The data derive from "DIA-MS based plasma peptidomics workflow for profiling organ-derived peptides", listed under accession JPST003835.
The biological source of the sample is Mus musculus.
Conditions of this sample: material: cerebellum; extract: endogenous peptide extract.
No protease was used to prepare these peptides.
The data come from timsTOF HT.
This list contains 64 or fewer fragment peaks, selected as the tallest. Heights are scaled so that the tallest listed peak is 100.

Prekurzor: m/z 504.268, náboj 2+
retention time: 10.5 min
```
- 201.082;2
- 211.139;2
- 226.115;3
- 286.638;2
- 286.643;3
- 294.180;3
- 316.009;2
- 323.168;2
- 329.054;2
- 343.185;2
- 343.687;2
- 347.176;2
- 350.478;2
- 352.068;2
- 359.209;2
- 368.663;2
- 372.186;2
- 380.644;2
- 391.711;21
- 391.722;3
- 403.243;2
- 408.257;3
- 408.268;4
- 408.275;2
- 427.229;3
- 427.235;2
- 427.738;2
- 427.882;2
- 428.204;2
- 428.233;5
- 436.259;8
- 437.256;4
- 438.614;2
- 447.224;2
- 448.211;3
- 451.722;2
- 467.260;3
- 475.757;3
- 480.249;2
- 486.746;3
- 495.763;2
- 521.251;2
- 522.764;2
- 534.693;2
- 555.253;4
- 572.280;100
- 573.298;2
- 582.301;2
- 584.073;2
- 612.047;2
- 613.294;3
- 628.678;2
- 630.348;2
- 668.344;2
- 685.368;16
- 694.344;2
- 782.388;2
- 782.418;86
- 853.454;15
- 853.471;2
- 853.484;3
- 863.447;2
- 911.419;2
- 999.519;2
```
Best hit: GPAPLPQDRG [confident]
Modifications: none; Theoretical neutral mass: 1006.5196 Da; Intensity explained: 71%; Cleavages seen: 5 of 9; From protein: Sortilin-related receptor (Sorl1, O88307); Protein positions: 38-47; Species: Mus musculus
Assignments:
```
- 201.082;2 <unknown>
- 211.139;2 <unknown>
- 226.115;3 <b3>
- 286.638;2 <unknown>
- 286.643;3 <y5 2+>
- 294.180;3 <unknown>
- 316.009;2 <unknown>
- 323.168;2 <b4>
- 329.054;2 <unknown>
- 343.185;2 <y6 2+>
- 343.687;2 <unknown>
- 347.176;2 <unknown>
- 350.478;2 <unknown>
- 352.068;2 <unknown>
- 359.209;2 <unknown>
- 368.663;2 <unknown>
- 372.186;2 <unknown>
- 380.644;2 <unknown>
- 391.711;21 <y7 2+>
- 391.722;3 <unknown>
- 403.243;2 <unknown>
- 408.257;3 <unknown>
- 408.268;4 <unknown>
- 408.275;2 <unknown>
- 427.229;3 <y8 2+>
- 427.235;2 <unknown>
- 427.738;2 <unknown>
- 427.882;2 <unknown>
- 428.204;2 <unknown>
- 428.233;5 <unknown>
- 436.259;8 <b5>
- 437.256;4 <unknown>
- 438.614;2 <unknown>
- 447.224;2 <unknown>
- 448.211;3 <unknown>
- 451.722;2 <unknown>
- 467.260;3 <unknown>
- 475.757;3 <y9 2+>
- 480.249;2 <unknown>
- 486.746;3 <unknown>
- 495.763;2 <unknown>
- 521.251;2 <unknown>
- 522.764;2 <unknown>
- 534.693;2 <unknown>
- 555.253;4 <y5-NH3>
- 572.280;100 <y5>
- 573.298;2 <unknown>
- 582.301;2 <unknown>
- 584.073;2 <unknown>
- 612.047;2 <unknown>
- 613.294;3 <unknown>
- 628.678;2 <unknown>
- 630.348;2 <unknown>
- 668.344;2 <y6-NH3>
- 685.368;16 <y6>
- 694.344;2 <unknown>
- 782.388;2 <unknown>
- 782.418;86 <y7>
- 853.454;15 <y8>
- 853.471;2 <unknown>
- 853.484;3 <unknown>
- 863.447;2 <unknown>
- 911.419;2 <unknown>
- 999.519;2 <unknown>
```